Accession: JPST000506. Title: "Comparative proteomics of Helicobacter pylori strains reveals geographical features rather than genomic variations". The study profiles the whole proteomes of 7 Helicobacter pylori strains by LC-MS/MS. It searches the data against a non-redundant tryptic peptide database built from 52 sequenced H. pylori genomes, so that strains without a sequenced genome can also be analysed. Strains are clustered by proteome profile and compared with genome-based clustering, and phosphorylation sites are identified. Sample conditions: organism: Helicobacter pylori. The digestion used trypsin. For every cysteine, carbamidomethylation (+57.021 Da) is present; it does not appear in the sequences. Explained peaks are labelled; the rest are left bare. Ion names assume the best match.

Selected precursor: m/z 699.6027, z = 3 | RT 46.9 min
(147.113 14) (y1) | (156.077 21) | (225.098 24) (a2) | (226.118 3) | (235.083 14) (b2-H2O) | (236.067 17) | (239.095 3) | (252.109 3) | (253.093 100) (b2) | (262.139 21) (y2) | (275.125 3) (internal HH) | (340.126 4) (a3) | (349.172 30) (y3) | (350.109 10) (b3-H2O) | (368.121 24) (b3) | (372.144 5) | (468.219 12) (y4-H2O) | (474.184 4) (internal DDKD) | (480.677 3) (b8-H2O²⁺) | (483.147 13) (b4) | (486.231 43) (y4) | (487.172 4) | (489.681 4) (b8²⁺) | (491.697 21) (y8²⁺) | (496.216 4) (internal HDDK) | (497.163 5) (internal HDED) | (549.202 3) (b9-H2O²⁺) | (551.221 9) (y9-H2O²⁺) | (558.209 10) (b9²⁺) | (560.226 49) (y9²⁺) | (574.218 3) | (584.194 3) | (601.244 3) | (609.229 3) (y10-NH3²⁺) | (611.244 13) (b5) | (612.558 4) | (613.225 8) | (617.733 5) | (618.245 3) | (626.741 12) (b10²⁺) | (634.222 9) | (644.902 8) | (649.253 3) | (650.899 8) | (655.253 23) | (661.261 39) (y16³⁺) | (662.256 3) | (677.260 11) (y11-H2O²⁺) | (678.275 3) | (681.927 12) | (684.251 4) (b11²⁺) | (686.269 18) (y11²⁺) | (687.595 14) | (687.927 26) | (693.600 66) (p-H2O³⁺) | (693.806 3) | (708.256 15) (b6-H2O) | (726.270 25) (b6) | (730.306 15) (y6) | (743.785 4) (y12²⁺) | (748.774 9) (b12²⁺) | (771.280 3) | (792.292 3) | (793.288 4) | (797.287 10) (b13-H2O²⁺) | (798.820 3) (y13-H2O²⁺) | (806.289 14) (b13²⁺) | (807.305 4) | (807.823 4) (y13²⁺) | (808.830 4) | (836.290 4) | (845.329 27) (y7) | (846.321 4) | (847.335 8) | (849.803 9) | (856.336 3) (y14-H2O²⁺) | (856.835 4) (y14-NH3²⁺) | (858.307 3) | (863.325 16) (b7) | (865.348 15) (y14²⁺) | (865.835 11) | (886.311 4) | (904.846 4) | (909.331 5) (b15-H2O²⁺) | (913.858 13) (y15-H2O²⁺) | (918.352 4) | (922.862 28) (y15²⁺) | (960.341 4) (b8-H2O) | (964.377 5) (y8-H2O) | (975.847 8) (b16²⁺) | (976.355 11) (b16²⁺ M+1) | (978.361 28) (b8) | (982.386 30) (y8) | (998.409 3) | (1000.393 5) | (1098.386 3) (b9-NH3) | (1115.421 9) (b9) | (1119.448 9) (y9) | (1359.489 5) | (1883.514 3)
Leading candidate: DHDDKDHDHHDEDHSDK
Probability: 0.99
Close rivals: nothing close
Molecular formula: C82H113N29O37
Bond coverage: 16 of 16
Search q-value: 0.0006
Observed mass: 2095.786 Da
Residues whose order the peaks leave open: none